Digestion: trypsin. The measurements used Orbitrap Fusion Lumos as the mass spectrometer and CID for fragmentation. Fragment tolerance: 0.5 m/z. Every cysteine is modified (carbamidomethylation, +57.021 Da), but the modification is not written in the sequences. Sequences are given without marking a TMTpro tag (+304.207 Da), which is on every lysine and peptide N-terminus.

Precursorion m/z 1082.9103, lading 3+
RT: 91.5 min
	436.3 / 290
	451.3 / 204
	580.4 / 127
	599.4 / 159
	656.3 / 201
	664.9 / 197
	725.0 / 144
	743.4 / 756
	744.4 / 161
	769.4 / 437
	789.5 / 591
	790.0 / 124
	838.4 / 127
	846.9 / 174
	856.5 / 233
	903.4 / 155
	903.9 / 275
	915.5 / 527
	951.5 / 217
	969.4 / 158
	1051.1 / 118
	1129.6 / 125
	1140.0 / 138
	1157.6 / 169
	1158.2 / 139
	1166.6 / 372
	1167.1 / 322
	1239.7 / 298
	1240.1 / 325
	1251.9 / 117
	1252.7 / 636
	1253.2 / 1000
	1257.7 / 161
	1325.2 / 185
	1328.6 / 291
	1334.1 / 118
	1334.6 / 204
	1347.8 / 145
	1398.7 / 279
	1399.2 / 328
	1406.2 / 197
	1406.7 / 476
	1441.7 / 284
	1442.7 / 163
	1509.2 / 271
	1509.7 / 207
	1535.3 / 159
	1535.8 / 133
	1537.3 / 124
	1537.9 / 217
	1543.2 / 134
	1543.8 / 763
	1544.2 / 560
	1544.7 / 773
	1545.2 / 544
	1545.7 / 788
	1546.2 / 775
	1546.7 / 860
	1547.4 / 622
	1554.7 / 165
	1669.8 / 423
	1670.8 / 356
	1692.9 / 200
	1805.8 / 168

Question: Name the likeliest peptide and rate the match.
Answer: MYGISLCQAILDETKGDYEK
How sure: almost certain
Competing matches: none

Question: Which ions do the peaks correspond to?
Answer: y3 (743.4); b17^2 (1252.7); y8^2 (789.5); y5 (915.5); y19^2 (1406.7); b4 (769.4); b12 (1669.8); b15^2 (1166.6); b12 isotope (1670.8); b19^2 (1399.2); y16^2 (1240.1); b9 (1328.6); b1 (436.3); b10 (1441.7); y10^2 (903.9); b5 (856.5); b18^2 (1334.6); y1 (451.3); b3 (656.3); y9 (1692.9); b9^2 (664.9); y9^2 (846.9); b15-H2O^2 (1157.6); b11 (1554.7); b10 isotope (1442.7); b8 (1257.7); y3 isotope (744.4); b2 (599.4); b6 (969.4); y6 (1347.8); y7^2 (725.0); y14^2 (1140.0); b5-H2O (838.4); y2 (580.4); b7 (1129.6)